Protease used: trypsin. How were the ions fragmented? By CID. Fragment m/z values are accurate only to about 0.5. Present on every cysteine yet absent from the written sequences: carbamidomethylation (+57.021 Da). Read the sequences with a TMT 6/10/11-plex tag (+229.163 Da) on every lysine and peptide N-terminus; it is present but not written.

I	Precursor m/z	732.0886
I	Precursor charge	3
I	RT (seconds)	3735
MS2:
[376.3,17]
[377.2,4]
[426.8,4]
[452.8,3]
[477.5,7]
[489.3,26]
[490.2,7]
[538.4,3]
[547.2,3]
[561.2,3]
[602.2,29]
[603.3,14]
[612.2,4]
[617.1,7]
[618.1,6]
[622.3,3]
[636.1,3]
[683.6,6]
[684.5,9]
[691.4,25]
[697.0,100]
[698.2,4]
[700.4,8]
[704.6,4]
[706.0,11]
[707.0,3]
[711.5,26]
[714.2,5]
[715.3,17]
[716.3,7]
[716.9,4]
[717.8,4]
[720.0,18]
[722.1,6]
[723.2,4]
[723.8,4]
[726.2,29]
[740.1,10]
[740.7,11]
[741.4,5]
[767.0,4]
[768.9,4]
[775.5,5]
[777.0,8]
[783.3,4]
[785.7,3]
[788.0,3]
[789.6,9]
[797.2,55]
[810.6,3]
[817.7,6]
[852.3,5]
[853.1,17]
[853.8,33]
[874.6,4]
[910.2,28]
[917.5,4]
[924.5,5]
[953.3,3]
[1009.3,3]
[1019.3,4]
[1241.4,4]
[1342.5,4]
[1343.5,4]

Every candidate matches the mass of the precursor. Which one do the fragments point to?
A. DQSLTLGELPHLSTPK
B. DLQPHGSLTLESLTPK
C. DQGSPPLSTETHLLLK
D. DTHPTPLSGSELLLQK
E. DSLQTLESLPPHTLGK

The answer is C.

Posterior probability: 99%
Marked peaks: 376.3: y1 +K, 489.3: y2 +L, 602.2: y3 +L, 715.3: y4 +L, 789.6: y12(2+), 617.1: b4, 714.2: b5 +P, 924.5: b7 +PL, 1241.4: b10 +STE, 1342.5: b11 +T, 740.1: b12(2+) +H, 797.2: b13(2+) +L, 853.8: b14(2+) +L, 910.2: b15(2+) +L, 726.2: prec-H2O(3+), 377.2: y1+i, 490.2: y2+i, 603.3: y3+i, 716.3: y4+i